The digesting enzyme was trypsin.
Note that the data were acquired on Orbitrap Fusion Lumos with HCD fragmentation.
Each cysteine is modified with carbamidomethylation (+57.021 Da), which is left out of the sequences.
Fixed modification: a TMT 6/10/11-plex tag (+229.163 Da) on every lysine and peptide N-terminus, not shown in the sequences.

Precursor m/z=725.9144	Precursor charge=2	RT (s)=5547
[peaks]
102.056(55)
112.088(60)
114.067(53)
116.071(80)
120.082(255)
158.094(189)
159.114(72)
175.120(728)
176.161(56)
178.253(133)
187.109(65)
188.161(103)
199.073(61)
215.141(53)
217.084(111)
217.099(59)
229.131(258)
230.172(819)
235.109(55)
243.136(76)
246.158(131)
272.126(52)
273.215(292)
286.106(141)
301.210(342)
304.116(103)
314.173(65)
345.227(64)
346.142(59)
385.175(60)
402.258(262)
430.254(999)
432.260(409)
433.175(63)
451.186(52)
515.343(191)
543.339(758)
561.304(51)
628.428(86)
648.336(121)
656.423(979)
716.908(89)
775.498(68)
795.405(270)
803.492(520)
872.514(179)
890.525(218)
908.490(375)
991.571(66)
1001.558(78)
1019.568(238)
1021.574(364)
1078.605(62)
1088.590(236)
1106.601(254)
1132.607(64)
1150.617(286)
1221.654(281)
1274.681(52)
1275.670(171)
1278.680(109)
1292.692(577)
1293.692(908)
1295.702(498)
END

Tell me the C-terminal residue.
Arginine [R].

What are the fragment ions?
430.254,b2
656.423,b4
230.172,tag ion
543.339,b3
175.120,y1
803.492,b5
432.260,y4
908.490,y8
1021.574,y9
301.210,b1
273.215,a1
1150.617,y10
795.405,y7
402.258,a2
229.131,y2-NH3
120.082,immonium F
1106.601,b8
1019.568,b7
1088.590,b8-H2O
890.525,b6
515.343,a3
158.094,y1-NH3
872.514,b6-H2O
286.106,int. SES-H2O
246.158,y2
648.336,y6
217.084,int. SE
304.116,int. SES
716.908,precursor-H2O^2
628.428,a4
1001.558,b7-H2O
243.136,int. EI
159.114,int. SV-CO
775.498,a5
991.571,a7
187.109,int. SV
345.227,y3
1132.607,y10-H2O
1078.605,a8
199.073,int. SE-H2O
112.088,immonium R-NH3
217.099,int. FS-H2O
102.056,immonium E
235.109,int. FS
215.141,int. EI-CO
451.186,int. FSES
561.304,y5

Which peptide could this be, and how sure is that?
AEILFSESVAR 0.99

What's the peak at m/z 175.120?
m/z 175.120 corresponds to y1, i.e. the last residue (R), charge 1+.

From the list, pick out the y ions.
y1, y2, y3, y4, y5, y6, y7, y8, y9 and y10.

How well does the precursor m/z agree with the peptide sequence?
m/z calculated: 725.9088. Resulting error: +7.7 ppm.

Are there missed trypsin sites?
No site was missed.